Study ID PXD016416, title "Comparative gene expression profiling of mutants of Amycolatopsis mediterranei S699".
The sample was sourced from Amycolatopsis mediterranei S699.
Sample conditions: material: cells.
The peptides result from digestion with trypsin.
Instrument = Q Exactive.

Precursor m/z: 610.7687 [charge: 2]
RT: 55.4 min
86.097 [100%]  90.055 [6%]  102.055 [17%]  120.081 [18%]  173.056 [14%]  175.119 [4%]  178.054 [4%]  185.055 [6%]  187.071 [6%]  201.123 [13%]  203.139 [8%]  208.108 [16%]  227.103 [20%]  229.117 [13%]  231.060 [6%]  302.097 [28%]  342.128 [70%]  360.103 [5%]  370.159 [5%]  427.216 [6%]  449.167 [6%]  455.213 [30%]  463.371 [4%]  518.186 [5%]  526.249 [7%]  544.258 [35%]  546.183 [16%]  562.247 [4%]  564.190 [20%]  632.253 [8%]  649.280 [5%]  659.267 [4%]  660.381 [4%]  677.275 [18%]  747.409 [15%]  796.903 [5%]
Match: DGEFDLPEDLA
P(correct): 99%
Mods: none
Precursor mass error: -1.3 ppm
Matched intensity: 82%
Bonds covered: 7 of 10
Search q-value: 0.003
From protein: DUF397 domain-containing protein (RAM_08575, A0A9R0NT87)
Residues: 80-90
Residues whose order the peaks leave open: D1-G2, P7-D9
Peak labels: y1+ = 90.055, y2+ = 203.139, y5+ = 544.258, b2+ = 173.056, b3+ = 302.097, b4+ = 449.167, b5+ = 564.190, b6+ = 677.275, y5-H2O+ = 526.249, b5-H2O+ = 546.183, b6-H2O+ = 659.267, a6+ = 649.280, int(GE) = 187.071, int(DL-CO) = 201.123, int(PE) = 227.103, int(DL) = 229.117, int(PED) = 342.128, int(DLPE) = 455.213, L/I immonium = 86.097, E immonium = 102.055, F immonium = 120.081